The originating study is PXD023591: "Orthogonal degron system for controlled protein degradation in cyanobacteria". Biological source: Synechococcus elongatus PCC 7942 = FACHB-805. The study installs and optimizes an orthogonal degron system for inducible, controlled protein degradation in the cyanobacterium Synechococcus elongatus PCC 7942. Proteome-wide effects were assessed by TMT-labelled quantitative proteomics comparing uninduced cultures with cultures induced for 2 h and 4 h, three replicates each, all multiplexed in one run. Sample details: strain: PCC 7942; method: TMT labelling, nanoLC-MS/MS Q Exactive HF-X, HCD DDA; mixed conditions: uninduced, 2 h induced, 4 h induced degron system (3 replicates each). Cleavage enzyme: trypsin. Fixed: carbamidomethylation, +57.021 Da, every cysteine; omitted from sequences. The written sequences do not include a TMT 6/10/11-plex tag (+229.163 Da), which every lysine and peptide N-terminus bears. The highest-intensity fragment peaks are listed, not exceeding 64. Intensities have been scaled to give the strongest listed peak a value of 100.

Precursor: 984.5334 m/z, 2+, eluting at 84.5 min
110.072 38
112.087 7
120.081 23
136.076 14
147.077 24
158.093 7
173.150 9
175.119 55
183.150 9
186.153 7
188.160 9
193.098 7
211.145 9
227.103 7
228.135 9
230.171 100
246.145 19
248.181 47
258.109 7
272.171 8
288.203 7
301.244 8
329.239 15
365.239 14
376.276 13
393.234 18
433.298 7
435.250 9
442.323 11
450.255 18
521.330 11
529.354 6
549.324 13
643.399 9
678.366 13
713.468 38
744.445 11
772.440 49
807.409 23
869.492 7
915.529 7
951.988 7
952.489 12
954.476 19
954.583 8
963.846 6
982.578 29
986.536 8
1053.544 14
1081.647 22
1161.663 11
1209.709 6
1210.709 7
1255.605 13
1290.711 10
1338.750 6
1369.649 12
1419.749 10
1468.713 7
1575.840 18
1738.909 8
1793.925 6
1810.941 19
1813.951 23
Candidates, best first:
1. YGVEEFVSDNVVILR	confident, 99%
PTMs: only the fixed ones; Theoretical neutral mass: 1967.0567 Da; Precursor error: -2.3 ppm; Bond coverage: 12 of 14; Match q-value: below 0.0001; From protein: Circadian clock oscillator protein KaiC (kaiC, Q79PF4); Protein positions: 194-208
Ion assignments: 112.087 [immonium R-NH3]; 120.081 [immonium F]; 136.076 [immonium Y]; 158.093 [y1-NH3]; 175.119 [y1]; 230.171 [intact tag]; 288.203 [y2]; 365.239 [a1]; 393.234 [b1]; 450.255 [b2]; 521.330 [a3]; 549.324 [b3]; 678.366 [b4]; 713.468 [y6]; 807.409 [b5]; 915.529 [y8]; 954.476 [b6]; 1053.544 [b7]; 1161.663 [y10]; 1255.605 [b9]; 1290.711 [y11]; 1369.649 [b10]; 1419.749 [y12]; 1468.713 [b11]; 1575.840 [y14]